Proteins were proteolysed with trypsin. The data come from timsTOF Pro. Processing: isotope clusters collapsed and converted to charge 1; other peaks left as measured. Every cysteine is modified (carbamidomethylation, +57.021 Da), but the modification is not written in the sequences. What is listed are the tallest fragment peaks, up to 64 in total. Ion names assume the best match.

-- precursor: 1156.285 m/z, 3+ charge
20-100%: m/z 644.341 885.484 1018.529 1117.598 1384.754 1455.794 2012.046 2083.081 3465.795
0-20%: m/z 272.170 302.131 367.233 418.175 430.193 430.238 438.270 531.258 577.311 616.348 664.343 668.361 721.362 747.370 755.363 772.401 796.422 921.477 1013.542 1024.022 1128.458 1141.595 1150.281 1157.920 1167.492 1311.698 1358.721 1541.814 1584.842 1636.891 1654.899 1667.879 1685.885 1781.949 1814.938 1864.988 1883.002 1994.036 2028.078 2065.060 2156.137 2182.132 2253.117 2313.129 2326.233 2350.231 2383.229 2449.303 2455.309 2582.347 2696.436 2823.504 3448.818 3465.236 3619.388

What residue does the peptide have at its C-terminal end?
Arginine, R.

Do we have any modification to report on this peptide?
Yes, this peptide has oxidation on M2.

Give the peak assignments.
y2+	272.17
y4+	430.24
y5+	577.31
y6+	664.34
y7+	721.36
y9+	921.48
y10+	1018.53
y11+	1117.60
y14+	1384.75
y15+	1455.79
y16+	1584.84
y17+	1685.89
y20+	2028.08
y21+	2156.14
y23+	2326.23
y25+	2582.35
y27+	2823.50
b4+	418.18
b5+	531.26
b6+	644.34
b7+	772.40
b8+	885.48
b9+	1013.54
b10+	1141.60
b12+	1311.70
b16+	1781.95
b17+	1883.00
b18+	2012.05
b19+	2083.08
b22+	2350.23
b23+	2449.30
y17-H2O+	1667.88
b17-H2O+	1864.99
b18-H2O+	1994.04
b19-H2O+	2065.06
a6+	616.35
prec-H2O+++	1150.28
internal TEA	302.13
internal PGLV	367.23
internal QTEA	430.19

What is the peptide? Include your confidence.
AM[Oxidation]QALLQIQQGLQTLQTEAPGLVPSLGSFGTPR
Posterior probability: 0.99
Alternative assignments: nothing close

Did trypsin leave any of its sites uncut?
Count: 0.